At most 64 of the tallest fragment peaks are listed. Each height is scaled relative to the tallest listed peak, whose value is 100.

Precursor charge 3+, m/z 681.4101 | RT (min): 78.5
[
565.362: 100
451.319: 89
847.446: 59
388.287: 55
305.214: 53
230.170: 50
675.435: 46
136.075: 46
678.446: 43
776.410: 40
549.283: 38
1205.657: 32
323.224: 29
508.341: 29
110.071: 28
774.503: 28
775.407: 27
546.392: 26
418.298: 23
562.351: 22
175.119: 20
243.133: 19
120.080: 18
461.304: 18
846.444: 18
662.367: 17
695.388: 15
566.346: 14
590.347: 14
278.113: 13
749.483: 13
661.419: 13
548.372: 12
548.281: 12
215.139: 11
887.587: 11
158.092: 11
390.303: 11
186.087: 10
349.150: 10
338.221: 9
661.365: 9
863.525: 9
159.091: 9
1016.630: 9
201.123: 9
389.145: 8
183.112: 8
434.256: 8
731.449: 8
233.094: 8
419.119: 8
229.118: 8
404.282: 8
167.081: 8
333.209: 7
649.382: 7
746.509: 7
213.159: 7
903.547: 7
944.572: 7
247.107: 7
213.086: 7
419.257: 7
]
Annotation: {"y1": 451.319, "y2": 508.341, "y3": 565.362, "y4": 678.446, "y5": 749.483, "y6": 863.525, "b2": 546.392, "b3": 675.435, "b3++": 338.221, "b4": 774.503, "b5": 887.587, "b6": 1016.630, "b7++": 590.347, "y4-NH3": 661.419, "a4": 746.509, "internal YNA": 349.150, "immonium Y": 136.075, "intact tag": 305.214}
What it could be: {"LK[+304.2071]EVLEYNALGGK[+304.2071]": "high"}
Modified residues: a TMTpro tag on K2 and a TMTpro tag on K13 | Molecular formula: C81[13C]14H158N18[15N]4O26 | Theoretical neutral mass: 2041.2069 Da | Backbone bonds with an ion: 11 of 12 | From protein: Farnesyl pyrophosphate synthase (Fdps, Q920E5) | Protein positions: 45-57 | Neutral mass: 2041.208 Da | Residues whose order the peaks leave open: L1-K2

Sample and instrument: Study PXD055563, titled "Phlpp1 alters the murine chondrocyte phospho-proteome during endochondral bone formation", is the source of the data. Species: Mus musculus. Sample details: material: chondrocytes; extract: total protein (unenriched); fraction: 09. Enzyme used for proteolysis: trypsin. The instrument was Orbitrap Fusion Lumos.